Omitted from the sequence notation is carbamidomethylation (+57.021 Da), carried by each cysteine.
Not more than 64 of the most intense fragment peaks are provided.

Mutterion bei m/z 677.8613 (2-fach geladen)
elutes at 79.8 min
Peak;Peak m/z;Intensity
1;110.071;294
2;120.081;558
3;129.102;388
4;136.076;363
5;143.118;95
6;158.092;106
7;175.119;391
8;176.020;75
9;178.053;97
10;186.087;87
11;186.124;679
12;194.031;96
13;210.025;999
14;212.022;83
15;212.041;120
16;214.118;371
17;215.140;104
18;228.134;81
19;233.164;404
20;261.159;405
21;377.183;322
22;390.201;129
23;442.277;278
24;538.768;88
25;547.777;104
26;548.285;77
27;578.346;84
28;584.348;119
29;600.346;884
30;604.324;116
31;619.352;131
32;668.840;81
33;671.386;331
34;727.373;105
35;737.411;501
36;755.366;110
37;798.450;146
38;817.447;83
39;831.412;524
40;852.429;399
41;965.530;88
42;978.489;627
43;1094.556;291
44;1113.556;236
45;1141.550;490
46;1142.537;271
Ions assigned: imm H = 110.071, imm F = 120.081, y1-17 = 158.092, y1 = 175.119, a2 = 233.164, b2 = 261.159, b3 = 390.201, y10-18(2+) = 538.768, y10(2+) = 547.777, y6 = 600.346, y11(2+) = 604.324, a6 = 727.373, y7 = 737.411, b6 = 755.366, b7 = 852.429, y9 = 965.530, y10 = 1094.556
Rank 1: FLELDHPATGVR, near certain, 99%
Mods: none; Molecular formula: C61H95N17O18; Calculated monoisotopic mass: 1353.7041 Da; Precursor error: +2.9 ppm; Protein's organism: Pseudomonas aeruginosa; Residues the ladder does not order: L4-D5, A8-V11
Probable co-eluting peptide: NVYFCSAAPAVR (2+, m/z 677.83): b2 = 214.118, b3 = 377.183, y4 = 442.277, y6 = 584.348, y7 = 671.386, y8 = 831.412, y10 = 1141.550

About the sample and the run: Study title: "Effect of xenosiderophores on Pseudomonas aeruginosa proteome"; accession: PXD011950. Material from Pseudomonas aeruginosa PAO1 was analysed. Conditions of this sample: strain: PAO1; material: cell lysate; medium: iron-starvation medium. Digestion of the proteins employed trypsin. MS used: Q Exactive.